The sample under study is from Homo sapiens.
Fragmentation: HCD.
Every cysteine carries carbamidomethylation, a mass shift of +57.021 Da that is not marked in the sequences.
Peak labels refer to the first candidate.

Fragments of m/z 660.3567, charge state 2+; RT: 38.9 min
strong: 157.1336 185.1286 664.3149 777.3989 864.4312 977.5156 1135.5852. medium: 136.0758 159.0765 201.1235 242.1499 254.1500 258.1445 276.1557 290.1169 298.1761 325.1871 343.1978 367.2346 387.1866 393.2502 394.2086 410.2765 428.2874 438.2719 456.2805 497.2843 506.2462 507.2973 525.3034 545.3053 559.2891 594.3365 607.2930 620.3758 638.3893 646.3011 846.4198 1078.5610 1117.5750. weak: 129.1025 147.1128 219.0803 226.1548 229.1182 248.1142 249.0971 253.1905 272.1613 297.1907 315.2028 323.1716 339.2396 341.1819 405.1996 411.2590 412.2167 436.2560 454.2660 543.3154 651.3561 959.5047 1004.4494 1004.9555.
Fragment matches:
- y1-H2O+, 129.1025
- y1+, 147.1128
- a2+, 157.1336
- internal GT, 159.0765
- b2+, 185.1286
- internal LS, 201.1235
- b3+, 242.1499
- internal LGT-H2O, 254.1500
- y2-H2O+, 258.1445
- internal LGT, 272.1613
- y2+, 276.1557
- a4+, 315.2028
- b4-H2O+, 325.1871
- b4+, 343.1978
- y3-H2O+, 387.1866
- y3+, 405.1996
- a5+, 428.2874
- b5-H2O+, 438.2719
- b5+, 456.2805
- y4+, 506.2462
- b6-H2O+, 525.3034
- b6+, 543.3154
- y11-H2O++, 559.2891
- y5+, 607.2930
- b7-H2O+, 638.3893
- y6-H2O+, 646.3011
- p-H2O++, 651.3561
- y6+, 664.3149
- y7+, 777.3989
- y8-H2O+, 846.4198
- y8+, 864.4312
- y9-H2O+, 959.5047
- y9+, 977.5156
- y10+, 1078.5610
- y11-H2O+, 1117.5750
- y11+, 1135.5852
Assignment: ALGTLSLGTTEEK
Estimated probability: 0.99
Modifications: none
Elemental formula: C56H98N14O22
Theoretical neutral mass: 1318.6980 Da
Bonds covered: 11 of 12
Protein match: NCK-interacting protein with SH3 domain (NCKIPSD, Q9NZQ3)
Protein positions: 289-301
Taxon: Homo sapiens
Measured neutral mass: 1318.699 Da